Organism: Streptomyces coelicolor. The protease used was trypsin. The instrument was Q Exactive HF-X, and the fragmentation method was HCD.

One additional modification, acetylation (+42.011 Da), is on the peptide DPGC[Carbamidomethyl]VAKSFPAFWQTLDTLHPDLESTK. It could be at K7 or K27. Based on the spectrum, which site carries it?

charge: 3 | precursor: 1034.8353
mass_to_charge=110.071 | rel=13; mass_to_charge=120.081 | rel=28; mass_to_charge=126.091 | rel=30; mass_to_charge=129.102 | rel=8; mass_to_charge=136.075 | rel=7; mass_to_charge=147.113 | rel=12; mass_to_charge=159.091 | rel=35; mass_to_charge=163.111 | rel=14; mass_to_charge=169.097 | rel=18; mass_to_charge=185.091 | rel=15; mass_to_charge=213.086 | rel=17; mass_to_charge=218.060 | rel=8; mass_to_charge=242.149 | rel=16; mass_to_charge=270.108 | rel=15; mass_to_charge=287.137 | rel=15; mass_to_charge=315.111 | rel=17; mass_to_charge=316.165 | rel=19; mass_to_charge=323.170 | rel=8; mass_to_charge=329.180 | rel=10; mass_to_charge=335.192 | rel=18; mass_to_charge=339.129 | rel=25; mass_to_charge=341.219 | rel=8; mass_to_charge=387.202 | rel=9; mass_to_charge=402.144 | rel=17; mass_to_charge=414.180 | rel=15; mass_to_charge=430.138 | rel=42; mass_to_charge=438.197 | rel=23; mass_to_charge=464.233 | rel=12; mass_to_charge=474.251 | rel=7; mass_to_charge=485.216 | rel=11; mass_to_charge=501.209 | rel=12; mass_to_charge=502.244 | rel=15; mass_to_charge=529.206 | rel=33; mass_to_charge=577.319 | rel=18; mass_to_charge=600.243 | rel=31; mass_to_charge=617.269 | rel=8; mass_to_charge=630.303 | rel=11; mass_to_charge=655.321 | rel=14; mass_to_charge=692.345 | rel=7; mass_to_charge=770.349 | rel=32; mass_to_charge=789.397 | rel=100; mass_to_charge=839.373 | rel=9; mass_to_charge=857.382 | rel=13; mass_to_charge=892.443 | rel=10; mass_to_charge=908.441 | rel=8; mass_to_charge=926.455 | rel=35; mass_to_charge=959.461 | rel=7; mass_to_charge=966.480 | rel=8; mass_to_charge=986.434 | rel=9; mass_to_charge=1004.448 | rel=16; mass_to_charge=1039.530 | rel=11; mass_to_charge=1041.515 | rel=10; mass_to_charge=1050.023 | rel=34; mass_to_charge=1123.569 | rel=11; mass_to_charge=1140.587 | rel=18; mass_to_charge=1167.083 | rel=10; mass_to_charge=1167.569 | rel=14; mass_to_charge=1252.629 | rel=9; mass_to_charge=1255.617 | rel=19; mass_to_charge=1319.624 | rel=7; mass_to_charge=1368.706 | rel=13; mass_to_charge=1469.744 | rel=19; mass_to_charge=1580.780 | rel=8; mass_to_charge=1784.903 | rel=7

It sits on K7: DPGC[Carbamidomethyl]VAK[Acetyl]SFPAFWQTLDTLHPDLESTK. K7 fits y_7 at 789.397, y_8 at 926.455 and y_18++ at 1050.023; the alternative, K27, fails to.

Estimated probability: 0.95
Fragment matches: 147.11 [y_1], 335.19 [y_3], 464.23 [y_4], 577.32 [y_5], 692.35 [y_6], 789.40 [y_7], 926.46 [y_8], 1039.53 [y_9], 1140.59 [y_10], 1255.62 [y_11], 1368.71 [y_12], 1469.74 [y_13], 892.44 [y_15++], 1050.02 [y_18++], 1167.08 [y_20++], 213.09 [b_2], 270.11 [b_3], 430.14 [b_4], 529.21 [b_5], 600.24 [b_6], 770.35 [b_7], 857.38 [b_8], 1004.45 [b_9], 129.10 [y_1-H2O], 908.44 [y_8-H2O], 1580.78 [y_14-NH3], 1041.52 [y_18-NH3++], 839.37 [b_8-H2O], 986.43 [b_9-H2O], 185.09 [a_2], 402.14 [a_4], 501.21 [a_5], 169.10 [int(PA)], 218.06 [int(GC[Carbamidomethyl])], 242.15 [int(AK[Acetyl])], 315.11 [int(PGC[Carbamidomethyl])], 316.17 [int(FPA)], 329.18 [int(AK[Acetyl]S)], 341.22 [int(VAK[Acetyl])], 414.18 [int(PGC[Carbamidomethyl]V)], 485.22 [int(PGC[Carbamidomethyl]VA)], 502.24 [int(PAFW)], 630.30 [int(PAFWQ)], 655.32 [int(PGC[Carbamidomethyl]VAK[Acetyl])], 110.07 [H immonium], 120.08 [F immonium], 126.09 [K(ac)-NH3 immonium], 159.09 [W immonium]